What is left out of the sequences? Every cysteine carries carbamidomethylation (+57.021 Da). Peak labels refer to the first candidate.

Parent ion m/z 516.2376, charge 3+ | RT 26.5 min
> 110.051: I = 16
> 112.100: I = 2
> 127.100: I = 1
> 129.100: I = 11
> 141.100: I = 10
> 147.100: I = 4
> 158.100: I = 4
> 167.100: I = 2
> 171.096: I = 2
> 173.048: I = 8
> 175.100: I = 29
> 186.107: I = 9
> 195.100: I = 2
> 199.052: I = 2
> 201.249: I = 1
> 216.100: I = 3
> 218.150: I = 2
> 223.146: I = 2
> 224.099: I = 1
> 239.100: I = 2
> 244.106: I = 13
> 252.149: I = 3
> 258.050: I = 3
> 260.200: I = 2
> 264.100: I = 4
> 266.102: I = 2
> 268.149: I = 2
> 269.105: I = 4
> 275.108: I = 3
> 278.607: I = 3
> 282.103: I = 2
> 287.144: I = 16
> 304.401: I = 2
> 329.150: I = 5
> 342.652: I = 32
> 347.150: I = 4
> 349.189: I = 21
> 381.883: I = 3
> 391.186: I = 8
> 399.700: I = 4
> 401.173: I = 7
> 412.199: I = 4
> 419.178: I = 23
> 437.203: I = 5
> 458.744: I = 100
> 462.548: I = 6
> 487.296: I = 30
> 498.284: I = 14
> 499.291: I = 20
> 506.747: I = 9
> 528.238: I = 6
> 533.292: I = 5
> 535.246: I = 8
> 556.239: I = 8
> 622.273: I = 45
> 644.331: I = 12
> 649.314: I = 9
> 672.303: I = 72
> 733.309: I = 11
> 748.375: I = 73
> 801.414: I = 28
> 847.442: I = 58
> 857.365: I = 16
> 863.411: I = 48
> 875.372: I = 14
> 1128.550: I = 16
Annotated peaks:
y3+ +SSR 349.19
y5+ +AD 535.25
y6+ +S 622.27
y8+ +LQ 863.41
y10+ +HQ 1128.55
b4+ 419.18
b5+ +H 556.24
b6++ +Q 342.65
b9++ +LQS 506.75
y4-NH3++ 224.10
y7-NH3+ 733.31
b4-H2O+ 401.17
a4+ 391.19
Likeliest peptide: HGSHHQLQSADSSR, probability 90%
Molecular formula: C61H95N25O23 | Calculated monoisotopic mass: 1545.7033 Da | Matched intensity: 26% | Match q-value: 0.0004 | Protein match: Filaggrin (FLG, P20930) | Location: 2005-2018 | Measured neutral mass: 1545.691 Da | Order taken from the database: H1-H4, L7-Q8, A10-D11, S12-R14

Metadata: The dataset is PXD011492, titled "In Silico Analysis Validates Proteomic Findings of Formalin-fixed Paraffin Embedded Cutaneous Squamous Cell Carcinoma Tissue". The sample was sourced from Homo sapiens. For digestion, trypsin was used. Spectra were acquired on LTQ Orbitrap.